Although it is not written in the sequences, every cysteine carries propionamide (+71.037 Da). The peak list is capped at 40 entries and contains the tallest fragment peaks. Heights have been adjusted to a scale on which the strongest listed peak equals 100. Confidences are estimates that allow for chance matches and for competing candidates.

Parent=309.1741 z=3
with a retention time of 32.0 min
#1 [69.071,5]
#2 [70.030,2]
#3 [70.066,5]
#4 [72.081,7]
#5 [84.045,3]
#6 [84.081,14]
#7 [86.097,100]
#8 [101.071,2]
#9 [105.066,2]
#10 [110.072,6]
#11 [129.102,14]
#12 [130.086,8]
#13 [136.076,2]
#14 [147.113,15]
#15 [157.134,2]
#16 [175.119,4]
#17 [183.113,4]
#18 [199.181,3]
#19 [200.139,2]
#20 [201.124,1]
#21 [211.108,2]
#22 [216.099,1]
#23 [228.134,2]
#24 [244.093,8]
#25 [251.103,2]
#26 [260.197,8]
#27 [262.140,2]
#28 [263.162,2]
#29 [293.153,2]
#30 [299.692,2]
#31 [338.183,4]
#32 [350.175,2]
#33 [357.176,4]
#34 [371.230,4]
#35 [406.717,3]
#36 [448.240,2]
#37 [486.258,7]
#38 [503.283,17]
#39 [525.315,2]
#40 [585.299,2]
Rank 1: IINHSVDK
Confidence: tentative
Other candidates: ILNHSVDK - tentative
The sequence fits with Ile and with Leu.
Fragment assignments under the best match:
- 147.11: y1
- 262.14: y2
- 448.24: y4
- 585.30: y5
- 293.15: y5^2+
- 350.18: y6^2+
- 406.72: y7^2+
- 129.10: y1-H2O
- 130.09: y1-NH3
- 199.18: a2
- 200.14: IN-CO internal
- 228.13: IN internal
- 72.08: immonium V
- 84.08: immonium K-NH3
- 86.10: immonium L/I
- 110.07: immonium H

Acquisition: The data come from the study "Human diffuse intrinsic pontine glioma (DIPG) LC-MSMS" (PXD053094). Species of origin: Homo sapiens. Sample details: material: anti-Flag immunoprecipitate from whole-cell lysate; extract: Flag affinity pull-down, SDS-PAGE gel bands. Protease for the digest: trypsin. Instrument = Q Exactive HF; fragmentation = HCD.